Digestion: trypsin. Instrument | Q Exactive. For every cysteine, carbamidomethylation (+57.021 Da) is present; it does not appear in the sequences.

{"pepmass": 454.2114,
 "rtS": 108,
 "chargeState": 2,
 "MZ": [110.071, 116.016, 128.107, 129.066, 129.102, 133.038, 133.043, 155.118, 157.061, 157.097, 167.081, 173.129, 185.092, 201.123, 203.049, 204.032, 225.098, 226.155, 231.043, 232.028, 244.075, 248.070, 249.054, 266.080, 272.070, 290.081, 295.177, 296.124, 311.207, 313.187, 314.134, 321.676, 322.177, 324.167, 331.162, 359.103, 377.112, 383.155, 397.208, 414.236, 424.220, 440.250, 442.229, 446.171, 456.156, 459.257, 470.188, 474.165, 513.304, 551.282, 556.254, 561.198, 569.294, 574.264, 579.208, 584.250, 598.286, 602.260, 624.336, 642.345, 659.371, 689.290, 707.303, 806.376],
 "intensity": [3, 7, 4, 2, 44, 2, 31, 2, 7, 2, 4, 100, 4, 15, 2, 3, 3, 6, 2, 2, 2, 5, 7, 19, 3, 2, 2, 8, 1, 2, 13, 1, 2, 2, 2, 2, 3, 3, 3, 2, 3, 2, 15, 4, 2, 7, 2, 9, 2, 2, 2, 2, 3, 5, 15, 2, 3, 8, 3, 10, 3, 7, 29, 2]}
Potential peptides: {"TVKPSECS": 0.99}
Mods: only the fixed ones
Precursor error: -3.8 ppm
Neutral mass: 906.408 Da
Peak identities:
133.043  imm(C(cam))
157.097  int PS-CO
167.081  int PS-H2O
173.129  a2
185.092  int PS
201.123  b2
226.155  int KP
248.070  y2-H2O
266.080  y2
272.070  int EC-H2O
290.081  int EC
295.177  int KPS-H2O
296.124  int PSE-H2O
311.207  b3-H2O
313.187  int KPS
314.134  int PSE
321.676  b6++
377.112  y3-H2O
442.229  int KPSE
474.165  int PSEC
513.304  b5
561.198  y5-H2O
579.208  y5
624.336  b6-H2O
642.345  b6
689.290  y6-H2O
707.303  y6
806.376  y7